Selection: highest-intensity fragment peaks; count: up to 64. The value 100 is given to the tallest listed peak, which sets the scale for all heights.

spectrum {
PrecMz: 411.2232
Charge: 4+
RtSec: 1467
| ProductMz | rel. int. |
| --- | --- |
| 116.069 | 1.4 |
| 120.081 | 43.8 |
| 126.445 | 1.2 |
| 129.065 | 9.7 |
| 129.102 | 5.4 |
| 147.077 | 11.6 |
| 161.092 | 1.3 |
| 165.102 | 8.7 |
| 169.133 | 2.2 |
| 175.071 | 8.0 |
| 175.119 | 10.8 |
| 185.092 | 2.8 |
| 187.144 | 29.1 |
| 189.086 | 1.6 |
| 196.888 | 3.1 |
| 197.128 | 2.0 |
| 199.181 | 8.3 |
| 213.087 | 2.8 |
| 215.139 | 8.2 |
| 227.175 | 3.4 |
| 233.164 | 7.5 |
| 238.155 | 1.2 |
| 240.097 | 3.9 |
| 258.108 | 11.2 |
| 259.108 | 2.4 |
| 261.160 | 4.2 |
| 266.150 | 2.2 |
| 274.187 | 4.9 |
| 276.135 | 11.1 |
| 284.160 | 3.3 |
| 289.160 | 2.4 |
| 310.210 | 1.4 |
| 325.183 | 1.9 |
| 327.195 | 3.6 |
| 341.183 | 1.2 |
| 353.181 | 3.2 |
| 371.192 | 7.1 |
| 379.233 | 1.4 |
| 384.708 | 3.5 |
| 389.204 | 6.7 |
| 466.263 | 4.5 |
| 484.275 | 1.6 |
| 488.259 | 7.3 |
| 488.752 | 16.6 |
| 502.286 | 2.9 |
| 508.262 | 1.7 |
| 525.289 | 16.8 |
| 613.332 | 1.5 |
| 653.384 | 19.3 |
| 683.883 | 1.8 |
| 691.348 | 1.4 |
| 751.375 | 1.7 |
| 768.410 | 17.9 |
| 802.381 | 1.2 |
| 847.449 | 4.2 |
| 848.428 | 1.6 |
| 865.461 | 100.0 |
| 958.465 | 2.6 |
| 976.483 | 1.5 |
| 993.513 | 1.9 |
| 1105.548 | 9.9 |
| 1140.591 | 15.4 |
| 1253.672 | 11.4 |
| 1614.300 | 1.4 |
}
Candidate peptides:
- SSTLIFQPDKNHVR [99%]
PTMs: none
Elemental formula: C72H116N22O22
Theoretical neutral mass: 1640.8635 Da
Precursor mass error: +0.1 ppm
Neutral mass: 1640.864 Da
Ions assigned: y7 = 865.461, imm. F = 120.081, internal TL-CO = 187.144, y5 = 653.384, y6 = 768.410, y4 = 525.289, y8-NH3 2+ = 488.752, y9 = 1140.591, a2 = 147.077, y10 = 1253.672, b3-H2O = 258.108, internal FQ = 276.135, y1 = 175.119, internal LI-CO = 199.181, internal TL = 215.139, b2 = 175.071, internal IF-CO = 233.164, y8-H2O 2+ = 488.259, b4-H2O = 371.192, b4 = 389.204, y2 = 274.187, internal IF = 261.160, y7-H2O = 847.449, y5 2+ = 327.195, y6 2+ = 384.708, internal LI = 227.175, b5 = 502.286, internal PD-CO = 185.092, internal PD = 213.087, y7 3+ = 289.160, internal TL-H2O = 197.128, y8 = 993.513, y11 2+ = 683.883, y4-NH3 = 508.262, internal ST = 189.086, b5-H2O = 484.275, y7-NH3 = 848.428, internal PDKNHV = 691.348, internal ST-CO = 161.092, internal PDK = 341.183

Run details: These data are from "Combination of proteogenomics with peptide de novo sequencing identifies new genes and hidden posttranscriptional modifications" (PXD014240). The sample is from Sordaria macrospora. Protein cleavage by trypsin.